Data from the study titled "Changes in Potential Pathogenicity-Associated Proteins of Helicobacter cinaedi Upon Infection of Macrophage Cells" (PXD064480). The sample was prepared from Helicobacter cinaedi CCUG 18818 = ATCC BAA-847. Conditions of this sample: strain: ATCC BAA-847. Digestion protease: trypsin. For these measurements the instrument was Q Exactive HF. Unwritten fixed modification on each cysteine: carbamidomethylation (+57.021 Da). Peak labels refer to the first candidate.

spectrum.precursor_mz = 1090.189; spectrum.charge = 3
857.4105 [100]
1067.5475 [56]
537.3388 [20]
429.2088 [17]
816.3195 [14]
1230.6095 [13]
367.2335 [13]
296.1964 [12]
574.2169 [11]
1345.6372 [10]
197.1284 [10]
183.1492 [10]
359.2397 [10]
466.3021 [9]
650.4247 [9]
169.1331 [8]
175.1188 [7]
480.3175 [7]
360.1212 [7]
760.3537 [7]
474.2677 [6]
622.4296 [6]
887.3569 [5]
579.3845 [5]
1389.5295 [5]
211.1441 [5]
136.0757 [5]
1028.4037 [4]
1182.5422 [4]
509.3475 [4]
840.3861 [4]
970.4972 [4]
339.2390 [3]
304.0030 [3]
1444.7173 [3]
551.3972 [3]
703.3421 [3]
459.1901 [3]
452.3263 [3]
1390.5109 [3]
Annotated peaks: y1 +R 175.1188, y3 +AI 359.2397, y4 +D 474.2677, y6 +ND 703.3421, y7 +G 760.3537, y8 +P 857.4105, y8++ 429.2088, y9 +I 970.4972, y10 +P 1067.5475, y11 +Y 1230.6095, y12 +D 1345.6372, y13 +V 1444.7173, b5 480.3175, b6 +V 579.3845, b7 +A 650.4247, y8-NH3 840.3861, a5 452.3263, a7 622.4296, PV-CO internal 169.1331, IP-CO internal 183.1492, PV internal 197.1284, IP internal 211.1441, PVV internal 296.1964, PDM(+15.99) internal 360.1212, GIPV internal 367.2335, PDM(+15.99)V internal 459.1901, PDM(+15.99)VD internal 574.2169, immonium Y 136.0757
Top candidate: LGIPVVAPLDTNCDPDM(+15.99)VDYPIPGNDDAIR
Confidence: probable
Other contenders: -
Formula: C141H222N36O49S2; Monoisotopic mass: 3267.5428 Da; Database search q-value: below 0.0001; From protein: Small ribosomal subunit protein uS2 (rpsB, A0AAI8QG63); Location: 177-206; Observed mass: 3267.545 Da